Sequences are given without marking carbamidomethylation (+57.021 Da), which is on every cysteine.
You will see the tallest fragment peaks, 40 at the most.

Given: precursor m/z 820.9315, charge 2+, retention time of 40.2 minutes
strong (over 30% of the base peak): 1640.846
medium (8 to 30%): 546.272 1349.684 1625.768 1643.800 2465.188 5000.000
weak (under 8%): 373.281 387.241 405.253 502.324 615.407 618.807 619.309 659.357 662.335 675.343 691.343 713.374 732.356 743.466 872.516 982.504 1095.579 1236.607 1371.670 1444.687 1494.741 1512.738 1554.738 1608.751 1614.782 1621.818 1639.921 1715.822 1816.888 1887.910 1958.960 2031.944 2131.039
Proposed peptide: KYLPDDHIIPGNMK
Match probability: 0.99
PTMs: none | Chemical formula: C74H117N19O21S | Precursor error: +5.6 ppm | Intensity explained: 57% | Cleavages seen: 7 of 13 | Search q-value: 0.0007 | Precursor neutral mass: 1639.848 Da | Stretches of unproven order: P4-D6, H7-I8, P10-M13
Ions assigned:
1640.846: p
546.272: y5
1349.684: y12
1095.579: b9
1236.607: y11
1512.738: y13
675.343: y12^2
659.357: y6
691.343: PDDHII internal
1494.741: b13
387.241: b3-H2O
732.356: b6
405.253: b3
618.807: y11^2
982.504: b8

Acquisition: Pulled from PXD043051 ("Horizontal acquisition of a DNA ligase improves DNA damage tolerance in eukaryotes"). The sample material stems from Adineta vaga. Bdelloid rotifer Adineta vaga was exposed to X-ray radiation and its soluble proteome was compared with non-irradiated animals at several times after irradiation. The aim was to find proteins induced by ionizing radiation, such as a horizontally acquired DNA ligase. Sample conditions: material: whole animal soluble protein extract. The protease used was trypsin. Spectrometer: timsTOF Pro.